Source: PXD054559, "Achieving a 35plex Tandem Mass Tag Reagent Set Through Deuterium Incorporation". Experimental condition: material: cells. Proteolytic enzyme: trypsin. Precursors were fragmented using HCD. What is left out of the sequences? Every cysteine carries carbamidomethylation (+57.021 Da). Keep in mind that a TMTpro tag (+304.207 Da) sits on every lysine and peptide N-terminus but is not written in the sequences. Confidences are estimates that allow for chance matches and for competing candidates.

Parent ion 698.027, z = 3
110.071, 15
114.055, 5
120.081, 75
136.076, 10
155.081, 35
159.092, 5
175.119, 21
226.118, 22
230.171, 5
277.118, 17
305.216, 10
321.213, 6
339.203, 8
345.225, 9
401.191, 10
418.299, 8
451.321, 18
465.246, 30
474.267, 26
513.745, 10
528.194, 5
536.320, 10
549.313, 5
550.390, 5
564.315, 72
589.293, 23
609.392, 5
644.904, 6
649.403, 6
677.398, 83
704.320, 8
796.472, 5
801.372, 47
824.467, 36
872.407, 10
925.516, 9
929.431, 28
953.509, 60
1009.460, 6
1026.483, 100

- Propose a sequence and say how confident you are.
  {"CVIFEIPGAPDDEAVR": "firm"}

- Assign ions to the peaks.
  - y10, 1026.483
- b3, 677.398
- F immonium, 120.081
- b2, 564.315
- b5, 953.509
- y7, 801.372
- b4, 824.467
- PG internal, 155.081
- b1, 465.246
- y9, 929.431
- y4, 474.267
- y5, 589.293
- PGA internal, 226.118
- y1, 175.119
- FE internal, 277.118
- y8, 872.407
- y10²⁺, 513.745
- y7²⁺, 401.191
- whole tag, 305.216
- a2, 536.320
- a5, 925.516
- y3, 345.225
- IPGA internal, 339.203
- y6, 704.320
- a3, 649.403
- y10-NH3, 1009.460
- PDDEA internal, 528.194
- a4, 796.472

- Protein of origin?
  Splicing factor 45 (RBM17, Q96I25), residues 339 to 354.

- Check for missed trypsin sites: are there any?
  Missed sites: 0.